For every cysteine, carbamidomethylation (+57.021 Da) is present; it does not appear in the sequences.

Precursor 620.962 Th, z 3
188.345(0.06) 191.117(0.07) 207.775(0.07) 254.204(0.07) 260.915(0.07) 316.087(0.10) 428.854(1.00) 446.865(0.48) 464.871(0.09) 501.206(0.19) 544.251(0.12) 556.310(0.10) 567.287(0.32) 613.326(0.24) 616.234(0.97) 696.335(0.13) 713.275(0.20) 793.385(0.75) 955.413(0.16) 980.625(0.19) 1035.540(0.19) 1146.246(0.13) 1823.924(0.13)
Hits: {"RGGDDDPLELPEGTSFR": 0.90}
Monoisotopic mass: 1859.8650 Da
Share of listed intensity explained: 43%
Bonds covered: 6 of 16
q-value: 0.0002
Source protein: Purine-rich element-binding protein gamma (PURG, Q9UJV8)
Location: 252-268
Species: Homo sapiens
Measured neutral mass: 1859.864 Da
Peak annotations: 616.234 -> b6+; 793.385 -> y7+; 567.287 -> y5+; 501.206 -> b5+; 955.413 -> b9+; 696.335 -> y6+

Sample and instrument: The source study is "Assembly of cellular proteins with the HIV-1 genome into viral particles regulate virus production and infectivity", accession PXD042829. The sample was obtained from Homo sapiens. The sample: strain: Jurkat Flp-In T-REx; material: GFP-trap immunoprecipitate from cell lysate. Protease for the digest: trypsin. The experiment used Q Exactive as its mass spectrometer. Fragment peaks have been charge-reduced to 1+ wherever their charge could be determined.